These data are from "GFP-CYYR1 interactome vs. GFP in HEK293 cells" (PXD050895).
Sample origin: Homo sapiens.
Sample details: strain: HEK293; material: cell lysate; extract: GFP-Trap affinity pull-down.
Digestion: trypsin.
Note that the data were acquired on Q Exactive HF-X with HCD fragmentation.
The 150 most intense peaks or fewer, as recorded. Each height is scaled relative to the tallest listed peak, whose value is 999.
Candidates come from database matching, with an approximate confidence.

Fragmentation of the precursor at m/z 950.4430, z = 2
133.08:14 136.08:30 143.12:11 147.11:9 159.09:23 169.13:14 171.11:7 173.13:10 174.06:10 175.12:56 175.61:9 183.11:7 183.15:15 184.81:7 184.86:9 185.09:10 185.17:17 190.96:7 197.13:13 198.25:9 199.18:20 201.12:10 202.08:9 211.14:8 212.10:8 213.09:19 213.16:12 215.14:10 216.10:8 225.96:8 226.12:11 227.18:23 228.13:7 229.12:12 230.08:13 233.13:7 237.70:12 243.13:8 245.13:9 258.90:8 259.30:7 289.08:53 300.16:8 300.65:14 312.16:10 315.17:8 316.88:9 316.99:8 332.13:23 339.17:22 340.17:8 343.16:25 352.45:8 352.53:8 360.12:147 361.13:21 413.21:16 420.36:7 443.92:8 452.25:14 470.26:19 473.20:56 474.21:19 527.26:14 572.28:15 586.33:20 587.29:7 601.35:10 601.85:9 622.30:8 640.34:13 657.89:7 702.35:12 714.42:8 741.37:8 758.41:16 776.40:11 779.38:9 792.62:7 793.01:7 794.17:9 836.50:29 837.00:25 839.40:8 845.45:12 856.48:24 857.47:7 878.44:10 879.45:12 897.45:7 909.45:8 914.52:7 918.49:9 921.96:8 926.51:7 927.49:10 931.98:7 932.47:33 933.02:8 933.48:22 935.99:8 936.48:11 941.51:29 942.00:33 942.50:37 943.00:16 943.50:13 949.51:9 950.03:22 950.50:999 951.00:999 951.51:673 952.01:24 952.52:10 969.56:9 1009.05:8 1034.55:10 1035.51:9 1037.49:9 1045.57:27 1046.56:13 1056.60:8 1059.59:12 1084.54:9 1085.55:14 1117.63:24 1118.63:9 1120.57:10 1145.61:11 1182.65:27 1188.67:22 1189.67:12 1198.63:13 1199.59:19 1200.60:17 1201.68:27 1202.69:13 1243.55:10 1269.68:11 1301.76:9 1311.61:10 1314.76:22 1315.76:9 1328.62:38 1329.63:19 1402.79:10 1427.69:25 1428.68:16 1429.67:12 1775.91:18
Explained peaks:
* 360.12 = b3
* 473.20 = b4
* 289.08 = b2
* 1328.62 = y11
* 1427.69 = y12
* 332.13 = a3
* 361.13 = b3 iso1
* 1199.59 = y10
* 474.21 = b4 iso1
* 1329.63 = y11 iso1
* 1200.60 = y10 iso1
* 1428.68 = y12 iso1
* 413.21 = y3
* 572.28 = b5
* 527.26 = y4
* 640.34 = y5
* 174.06 = b1
* 1311.61 = y11-NH3
* 147.11 = y1
* 1084.54 = y9
* 839.40 = y7-NH3
* 300.16 = internal DAL
Proposed peptide: [Acetyl]-MDALVEDDICILNHEK - secure
PTMs: acetylation on the N-terminus
Formula: C80H130N20O29S2
Theoretical neutral mass: 1898.8754 Da
Explained intensity: 12%
Taxon: Homo sapiens
Neutral mass: 1898.871 Da